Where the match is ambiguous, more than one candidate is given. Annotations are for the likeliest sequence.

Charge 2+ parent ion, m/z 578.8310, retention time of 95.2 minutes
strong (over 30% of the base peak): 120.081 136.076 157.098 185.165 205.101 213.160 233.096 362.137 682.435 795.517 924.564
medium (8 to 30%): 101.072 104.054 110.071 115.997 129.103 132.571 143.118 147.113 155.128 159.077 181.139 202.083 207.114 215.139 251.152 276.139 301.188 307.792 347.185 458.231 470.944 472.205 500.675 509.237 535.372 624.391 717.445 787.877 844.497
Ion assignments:
y1	181.14
y4	535.37
y5	682.44
y6	795.52
y7	924.56
b2	233.10
b3	362.14
a2	205.10
immonium Q	101.07
immonium M	104.05
immonium F	120.08
Proposed sequence: TMEIFQLLR(+6) [99%]
Molecular formula: C46[13C]6H87N13O14S
Calculated mass: 1155.6417 Da
Mass error: +4.9 ppm
Bonds covered: 5 of 8
From protein: Mediator of RNA polymerase II transcription subunit 30 (MED30, Q96HR3)
Position in protein: 48-56
Species: Homo sapiens
Precursor neutral mass: 1155.647 Da

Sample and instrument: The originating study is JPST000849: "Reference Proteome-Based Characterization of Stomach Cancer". This sample is of Homo sapiens origin. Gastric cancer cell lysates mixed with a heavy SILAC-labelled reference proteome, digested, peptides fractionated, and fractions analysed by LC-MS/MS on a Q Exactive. Recorded for this sample: strain: SNU-1; material: cells; health: stomach cancer; fraction: fraction 7. The protein sample was treated with trypsin for digestion. The spectra come from Q Exactive, and fragmentation was by HCD.